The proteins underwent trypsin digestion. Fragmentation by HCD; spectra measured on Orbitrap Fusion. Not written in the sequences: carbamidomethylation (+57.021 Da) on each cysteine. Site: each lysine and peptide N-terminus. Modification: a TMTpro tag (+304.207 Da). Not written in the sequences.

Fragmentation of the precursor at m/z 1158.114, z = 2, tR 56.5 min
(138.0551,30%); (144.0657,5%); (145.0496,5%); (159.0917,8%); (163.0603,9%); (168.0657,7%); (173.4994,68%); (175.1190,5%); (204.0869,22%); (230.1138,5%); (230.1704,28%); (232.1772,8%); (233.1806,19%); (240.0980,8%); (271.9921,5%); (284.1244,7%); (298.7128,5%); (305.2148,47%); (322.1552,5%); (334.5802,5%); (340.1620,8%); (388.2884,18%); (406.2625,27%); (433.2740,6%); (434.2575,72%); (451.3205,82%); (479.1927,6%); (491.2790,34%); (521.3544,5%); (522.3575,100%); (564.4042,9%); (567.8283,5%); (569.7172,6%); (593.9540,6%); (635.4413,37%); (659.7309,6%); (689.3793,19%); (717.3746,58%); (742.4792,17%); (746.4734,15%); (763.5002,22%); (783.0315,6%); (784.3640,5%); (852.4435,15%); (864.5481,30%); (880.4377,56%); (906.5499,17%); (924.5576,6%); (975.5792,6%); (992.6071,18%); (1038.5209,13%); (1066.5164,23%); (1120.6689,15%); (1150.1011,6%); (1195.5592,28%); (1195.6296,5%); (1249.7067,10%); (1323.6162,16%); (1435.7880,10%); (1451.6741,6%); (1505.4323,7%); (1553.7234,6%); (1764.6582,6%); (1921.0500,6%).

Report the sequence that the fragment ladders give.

The precursor at m/z 1158.114 with charge 2+ has a neutral mass of 2314.213 Da.

Starting from water plus a proton (19.018), the y series reads from the C-terminus:
y1 451.3205: +432.3027 = K(+304.21)
y2 522.3575: +71.0370 = A
y3 635.4413: +113.0838 = L/I
y4 763.5002: +128.0589 = Q
y5 864.5481: +101.0479 = T
y6 992.6071: +128.0590 = Q
y7 1120.6689: +128.0618 = Q
y8 1249.7067: +129.0378 = E
y9 1435.7880: +186.0813 = W
Taking the last y ion from MH+ leaves 879.43 = an unassigned stretch

b series (read from the N-terminus; start 1.007, a proton):
b1 434.2575: +433.2502 = E with the terminal +304.21
b2 491.2790: +57.0215 = G
b4 717.3746: +226.0956 = a gap that may be E + P (this step gives no order)
b5 880.4377: +163.0631 = Y
b6 1066.5164: +186.0787 = W
b7 1195.5592: +129.0428 = E
b8 1323.6162: +128.0570 = Q
b9 1451.6741: +128.0579 = Q

That gives EG<226.0956>YWEQQTQLAK; these steps do not settle the rest. Any L could be I.

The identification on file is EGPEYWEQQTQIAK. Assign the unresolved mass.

- PE: calculated 226.095, observed 226.0956
Total: 2314.209 Da calculated, 2314.213 Da from the precursor.

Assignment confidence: 0.99
Matched peaks: {"522.36": "y2+", "451.32": "y1+", "434.26": "b1+", "717.37": "b4+", "880.44": "b5+", "305.21": "tag ion", "635.44": "y3+", "491.28": "b2+", "864.55": "y5+", "1195.56": "b7+", "406.26": "a1+", "1066.52": "b6+", "763.50": "y4+", "689.38": "a4+", "992.61": "y6+", "1323.62": "b8+", "1120.67": "y7+", "746.47": "y4-NH3+", "852.44": "a5+", "1038.52": "a6+", "1435.79": "y9+", "1249.71": "y8+", "159.09": "immonium W", "284.12": "GPE internal", "1451.67": "b9+", "479.19": "EYW internal", "975.58": "y6-NH3+", "230.11": "QT internal"}